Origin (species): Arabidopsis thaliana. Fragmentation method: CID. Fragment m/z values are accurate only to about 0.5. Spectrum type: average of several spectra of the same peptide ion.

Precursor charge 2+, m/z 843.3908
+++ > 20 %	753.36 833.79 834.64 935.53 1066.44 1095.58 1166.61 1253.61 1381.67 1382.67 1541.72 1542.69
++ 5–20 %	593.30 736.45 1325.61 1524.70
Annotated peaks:
- y_6, 736.45
- y_12, 1381.67
- b_10, 1325.61
- parent-H2O++, 834.64
- y_12 isotope, 1382.67
Putative peptide: [iTRAQ4plex]-C[Carbamidomethyl]ESAC[Carbamidomethyl]PTDFLSVR (fairly high, 90%)
PTMs: an iTRAQ 4-plex tag on the N-terminus, carbamidomethylation on C1 and carbamidomethylation on C5
Explained intensity: 30%
Organism: Arabidopsis thaliana